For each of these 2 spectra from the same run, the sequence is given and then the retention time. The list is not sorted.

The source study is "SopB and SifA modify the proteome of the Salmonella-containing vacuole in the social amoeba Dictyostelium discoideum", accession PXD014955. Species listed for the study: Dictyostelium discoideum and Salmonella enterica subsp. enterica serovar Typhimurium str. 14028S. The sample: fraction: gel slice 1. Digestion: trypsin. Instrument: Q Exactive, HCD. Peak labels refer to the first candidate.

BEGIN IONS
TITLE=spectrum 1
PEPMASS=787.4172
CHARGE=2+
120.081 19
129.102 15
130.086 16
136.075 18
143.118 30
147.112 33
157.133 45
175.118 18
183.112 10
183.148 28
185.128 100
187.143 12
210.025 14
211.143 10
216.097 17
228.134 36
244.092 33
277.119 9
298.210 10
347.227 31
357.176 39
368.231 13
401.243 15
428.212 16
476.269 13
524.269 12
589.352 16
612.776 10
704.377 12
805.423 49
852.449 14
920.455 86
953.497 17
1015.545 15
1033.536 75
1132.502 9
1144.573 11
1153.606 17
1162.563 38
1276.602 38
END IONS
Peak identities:
129.102	y1-H2O+
130.086	y1-NH3+
147.112	y1+
157.133	a2+
185.128	b2+
216.097	internal NQ[+0.9840]-CO
228.134	internal LN
244.092	internal NQ[+0.9840]
298.210	b3+
347.227	y3+
357.176	internal LNQ[+0.9840]
428.212	internal ALNQ[+0.9840]
476.269	y4+
524.269	b5-NH3+
589.352	y5+
704.377	y6+
805.423	y7+
852.449	b8-H2O+
920.455	y8+
1033.536	y9+
1144.573	y10-H2O+
1162.563	y10+
1276.602	y11+
Top candidate: IALNQ[+0.9840]LDTDIESLK, strong or IALN[+0.9840]QLDTDIESLK, very weak
tR = 18.7 min

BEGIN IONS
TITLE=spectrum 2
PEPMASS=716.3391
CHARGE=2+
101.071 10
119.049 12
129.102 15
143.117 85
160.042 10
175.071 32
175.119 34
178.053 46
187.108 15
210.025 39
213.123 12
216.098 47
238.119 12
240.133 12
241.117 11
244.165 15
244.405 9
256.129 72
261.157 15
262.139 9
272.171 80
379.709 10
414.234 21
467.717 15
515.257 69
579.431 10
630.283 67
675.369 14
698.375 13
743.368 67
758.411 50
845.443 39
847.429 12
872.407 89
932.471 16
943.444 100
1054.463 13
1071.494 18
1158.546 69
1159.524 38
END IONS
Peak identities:
101.071	immonium Q
175.071	b2+
175.119	y1+
187.108	internal SV
216.098	internal SQ
256.129	b3-H2O+
272.171	y2+
515.257	y4+
630.283	y5+
743.368	y6+
872.407	y7+
943.444	y8+
1071.494	y9+
1158.546	y10+
Top candidate: SSVSQAEIDNEPR, very strong
tR = 7.9 min